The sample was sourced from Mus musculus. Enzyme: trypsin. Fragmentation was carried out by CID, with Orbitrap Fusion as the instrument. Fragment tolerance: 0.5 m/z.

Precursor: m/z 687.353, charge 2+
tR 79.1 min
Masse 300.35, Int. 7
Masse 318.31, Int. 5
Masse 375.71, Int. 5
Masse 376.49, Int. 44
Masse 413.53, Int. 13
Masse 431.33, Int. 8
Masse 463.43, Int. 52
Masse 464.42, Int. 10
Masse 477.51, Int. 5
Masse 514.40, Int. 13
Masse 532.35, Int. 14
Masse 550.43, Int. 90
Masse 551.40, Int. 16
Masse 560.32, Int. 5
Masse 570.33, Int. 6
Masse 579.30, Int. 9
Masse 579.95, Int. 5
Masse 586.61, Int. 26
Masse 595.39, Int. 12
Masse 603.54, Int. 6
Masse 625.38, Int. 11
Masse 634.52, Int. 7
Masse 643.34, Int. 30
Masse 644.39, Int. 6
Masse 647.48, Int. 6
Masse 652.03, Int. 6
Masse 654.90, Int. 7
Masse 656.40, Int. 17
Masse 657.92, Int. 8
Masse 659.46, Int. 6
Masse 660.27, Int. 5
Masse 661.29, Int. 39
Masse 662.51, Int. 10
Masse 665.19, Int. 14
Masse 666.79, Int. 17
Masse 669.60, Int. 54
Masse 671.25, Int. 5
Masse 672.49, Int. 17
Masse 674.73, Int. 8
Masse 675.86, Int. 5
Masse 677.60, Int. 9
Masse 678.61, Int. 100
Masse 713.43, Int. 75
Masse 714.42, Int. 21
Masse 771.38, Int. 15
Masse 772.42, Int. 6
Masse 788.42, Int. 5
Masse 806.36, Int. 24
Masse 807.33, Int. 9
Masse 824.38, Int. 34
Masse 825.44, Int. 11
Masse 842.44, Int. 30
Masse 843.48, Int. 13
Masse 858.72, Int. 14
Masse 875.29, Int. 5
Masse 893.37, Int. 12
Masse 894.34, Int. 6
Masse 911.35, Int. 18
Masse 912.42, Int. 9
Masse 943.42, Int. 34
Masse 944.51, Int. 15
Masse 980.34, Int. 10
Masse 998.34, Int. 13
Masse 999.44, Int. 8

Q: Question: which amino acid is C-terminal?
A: The residue is lysine (K).

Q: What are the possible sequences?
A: TDTLTEYSSK[TMT6plex]
Certainty: 99%

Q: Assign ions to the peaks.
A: 318.31 (b3); 376.49 (y1); 431.33 (b4); 463.43 (y2); 464.42 (y2 isotope); 514.40 (b5-H2O); 532.35 (b5 or y3-H2O); 550.43 (y3); 551.40 (y3 isotope); 579.30 (y8^2); 643.34 (b6-H2O); 644.39 (b6-H2O isotope); 661.29 (b6); 678.61 (prec-H2O^2); 713.43 (y4); 714.42 (y4 isotope); 806.36 (b7-H2O); 807.33 (b7-H2O isotope); 824.38 (b7); 825.44 (b7 isotope); 842.44 (y5); 843.48 (y5 isotope); 893.37 (b8-H2O); 894.34 (b8-H2O isotope); 911.35 (b8); 912.42 (b8 isotope); 943.42 (y6); 944.51 (y6 isotope); 980.34 (b9-H2O); 998.34 (b9); 999.44 (b9 isotope)

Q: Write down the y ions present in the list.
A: y1, y2, y3, y4, y5, y6 and y8.